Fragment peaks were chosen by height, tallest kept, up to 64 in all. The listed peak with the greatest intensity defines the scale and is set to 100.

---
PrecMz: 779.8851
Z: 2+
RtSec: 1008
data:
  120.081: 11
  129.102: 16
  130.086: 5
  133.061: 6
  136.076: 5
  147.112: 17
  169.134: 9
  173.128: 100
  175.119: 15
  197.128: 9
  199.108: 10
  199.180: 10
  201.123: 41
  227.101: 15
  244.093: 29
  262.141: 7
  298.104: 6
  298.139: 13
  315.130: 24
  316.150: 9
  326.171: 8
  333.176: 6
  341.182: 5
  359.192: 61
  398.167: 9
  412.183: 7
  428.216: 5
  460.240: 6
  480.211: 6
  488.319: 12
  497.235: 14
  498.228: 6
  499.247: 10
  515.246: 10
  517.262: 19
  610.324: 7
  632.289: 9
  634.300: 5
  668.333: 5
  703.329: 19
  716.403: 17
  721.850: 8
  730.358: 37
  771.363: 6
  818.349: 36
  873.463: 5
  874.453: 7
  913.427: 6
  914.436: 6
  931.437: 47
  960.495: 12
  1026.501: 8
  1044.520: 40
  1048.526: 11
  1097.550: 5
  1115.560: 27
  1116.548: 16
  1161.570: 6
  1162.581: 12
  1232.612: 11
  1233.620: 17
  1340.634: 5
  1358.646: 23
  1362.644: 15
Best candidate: TVDQALLDADGTPDK - 0.99
Modified residues: none
Theoretical neutral mass: 1557.7522 Da
Precursor mass error: +2.2 ppm
Explained intensity: 67%
Bond coverage: 13 of 14
Measured neutral mass: 1557.756 Da
Marked peaks: 147.11 [y1]; 262.14 [y2]; 359.19 [y3]; 460.24 [y4]; 517.26 [y5]; 632.29 [y6]; 703.33 [y7]; 818.35 [y8]; 931.44 [y9]; 1044.52 [y10]; 1115.56 [y11]; 1358.65 [y13]; 201.12 [b2]; 316.15 [b3]; 515.25 [b5]; 129.10 [y1-18]; 130.09 [y1-17]; 341.18 [y3-18]; 499.25 [y5-18]; 913.43 [y9-18]; 1026.50 [y10-18]; 1097.55 [y11-18]; 1340.63 [y13-18]; 298.14 [b3-18]; 497.24 [b5-18]; 610.32 [b6-18]; 173.13 [a2]; 771.36 [p-17(2+)]; 199.11 [internal-TP]; 244.09 [internal-DQ]; 315.13 [internal-DQA]; 428.22 [internal-DQAL]; 914.44 [y9-18 iso1]

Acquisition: The proteins underwent trypsin digestion. Fragmentation by HCD; spectra measured on Q Exactive HF.